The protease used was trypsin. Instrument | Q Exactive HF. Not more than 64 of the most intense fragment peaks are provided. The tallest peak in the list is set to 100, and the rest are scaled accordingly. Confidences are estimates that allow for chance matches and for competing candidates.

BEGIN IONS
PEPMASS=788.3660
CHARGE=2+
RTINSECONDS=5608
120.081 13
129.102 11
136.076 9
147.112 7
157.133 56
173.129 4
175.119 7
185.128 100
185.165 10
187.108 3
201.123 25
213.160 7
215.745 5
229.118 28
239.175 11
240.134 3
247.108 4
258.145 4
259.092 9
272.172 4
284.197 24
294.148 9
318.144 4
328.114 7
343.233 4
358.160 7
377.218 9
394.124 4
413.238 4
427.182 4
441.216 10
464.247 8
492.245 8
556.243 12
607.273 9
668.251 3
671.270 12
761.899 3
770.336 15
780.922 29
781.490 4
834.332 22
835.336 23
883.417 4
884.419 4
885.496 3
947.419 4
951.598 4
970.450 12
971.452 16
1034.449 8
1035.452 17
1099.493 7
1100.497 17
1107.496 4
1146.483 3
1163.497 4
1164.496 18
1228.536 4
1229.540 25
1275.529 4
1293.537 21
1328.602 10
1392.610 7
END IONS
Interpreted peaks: [(147.112, "y1"), (294.148, "y2"), (441.216, "y3"), (556.243, "y4"), (671.270, "y5"), (834.332, "y6"), (947.419, "y7"), (1034.449, "y8"), (1163.497, "y9"), (185.128, "b2"), (284.197, "b3"), (413.238, "b4"), (129.102, "y1-H2O"), (377.218, "y3-CH4SO"), (492.245, "y4-CH4SO"), (607.273, "y5-CH4SO"), (770.336, "y6-CH4SO"), (883.417, "y7-CH4SO"), (970.450, "y8-CH4SO"), (1099.493, "y9-CH4SO"), (1228.536, "y10-CH4SO"), (157.133, "a2"), (173.129, "int. SI-CO"), (185.165, "int. LV-CO"), (201.123, "int. SI"), (213.160, "int. LV"), (229.118, "int. VE"), (259.092, "int. EE"), (358.160, "int. VEE"), (394.124, "int. YDD"), (120.081, "Imm-F"), (136.076, "Imm-Y"), (835.336, "y6 isotope"), (884.419, "y7-CH4SO isotope")]
Candidate sequences:
- ALVEESIYDDFM(ox)K (prob. 99%)
Molecular formula: C70H106N14O25S; Calculated mass: 1574.7174 Da; Bond coverage: 11 of 12; Measured neutral mass: 1574.717 Da